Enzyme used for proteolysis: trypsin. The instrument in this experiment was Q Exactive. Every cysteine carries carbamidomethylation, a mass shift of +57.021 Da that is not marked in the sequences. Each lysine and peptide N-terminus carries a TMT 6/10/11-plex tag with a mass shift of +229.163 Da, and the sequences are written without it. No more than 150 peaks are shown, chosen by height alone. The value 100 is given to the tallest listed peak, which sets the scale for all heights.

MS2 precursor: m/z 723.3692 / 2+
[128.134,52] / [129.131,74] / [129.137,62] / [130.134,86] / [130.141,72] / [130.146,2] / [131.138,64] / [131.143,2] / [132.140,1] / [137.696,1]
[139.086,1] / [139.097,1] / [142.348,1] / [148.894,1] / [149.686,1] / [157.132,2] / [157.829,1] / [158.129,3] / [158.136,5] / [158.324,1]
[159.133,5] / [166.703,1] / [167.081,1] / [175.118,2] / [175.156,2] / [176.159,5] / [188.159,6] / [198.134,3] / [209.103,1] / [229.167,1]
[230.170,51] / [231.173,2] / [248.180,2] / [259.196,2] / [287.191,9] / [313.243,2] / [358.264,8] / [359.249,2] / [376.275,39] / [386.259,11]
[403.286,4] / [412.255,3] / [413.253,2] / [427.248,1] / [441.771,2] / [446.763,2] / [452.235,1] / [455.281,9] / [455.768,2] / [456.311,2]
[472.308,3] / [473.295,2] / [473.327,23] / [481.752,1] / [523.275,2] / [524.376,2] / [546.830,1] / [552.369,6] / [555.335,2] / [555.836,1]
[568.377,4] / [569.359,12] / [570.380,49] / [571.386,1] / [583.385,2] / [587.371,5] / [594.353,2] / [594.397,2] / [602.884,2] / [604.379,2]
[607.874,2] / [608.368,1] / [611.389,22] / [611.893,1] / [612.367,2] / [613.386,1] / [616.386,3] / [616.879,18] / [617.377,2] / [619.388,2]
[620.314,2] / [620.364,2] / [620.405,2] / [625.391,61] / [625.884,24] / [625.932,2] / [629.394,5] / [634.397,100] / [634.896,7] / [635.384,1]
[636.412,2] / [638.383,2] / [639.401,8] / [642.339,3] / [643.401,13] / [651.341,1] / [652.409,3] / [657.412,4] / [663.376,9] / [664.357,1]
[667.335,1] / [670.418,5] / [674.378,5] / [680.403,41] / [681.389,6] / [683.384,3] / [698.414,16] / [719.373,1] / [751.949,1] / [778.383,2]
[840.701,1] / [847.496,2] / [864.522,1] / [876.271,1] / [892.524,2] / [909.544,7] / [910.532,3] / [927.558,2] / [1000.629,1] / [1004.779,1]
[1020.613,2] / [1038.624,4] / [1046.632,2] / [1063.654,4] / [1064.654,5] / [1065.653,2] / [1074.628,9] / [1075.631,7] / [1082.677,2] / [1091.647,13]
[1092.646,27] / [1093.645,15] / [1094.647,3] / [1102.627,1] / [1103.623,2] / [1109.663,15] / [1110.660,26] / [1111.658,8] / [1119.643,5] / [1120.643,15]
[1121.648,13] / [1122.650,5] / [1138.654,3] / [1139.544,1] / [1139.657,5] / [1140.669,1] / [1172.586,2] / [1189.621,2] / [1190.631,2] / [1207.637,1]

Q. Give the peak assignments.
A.
* 128.134 = tag reporter
* 129.131 = tag reporter
* 129.137 = tag reporter
* 130.134 = tag reporter
* 130.141 = tag reporter
* 130.146 = tag reporter
* 131.138 = tag reporter
* 131.143 = tag reporter
* 132.140 = tag reporter+i
* 230.170 = tag ion
* 231.173 = tag ion+i
* 259.196 = a_1
* 287.191 = b_1
* 358.264 = a_2
* 359.249 = y_1-NH3
* 376.275 = y_1
* 386.259 = b_2
* 455.281 = b_3-H3PO4
* 473.327 = y_2
* 481.752 = y_6-H3PO4^2
* 552.369 = y_3-H2O
* 570.380 = y_3
* 571.386 = y_3+i
* 639.401 = y_4-H3PO4
* 674.378 = precursor-H3PO4^2
* 719.373 = y_4-H2O
* 778.383 = b_5-H3PO4

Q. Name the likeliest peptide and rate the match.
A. GVS[Phospho]RS[Phospho]PPK
Estimated confidence: 99%

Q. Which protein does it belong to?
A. Smad nuclear-interacting protein 1 (SNIP1, Q8TAD8), residues 72 to 79.

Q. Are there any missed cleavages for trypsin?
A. 1 altogether: after R4.

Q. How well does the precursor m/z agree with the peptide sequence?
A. Computed m/z 723.3696, giving -0.5 ppm error.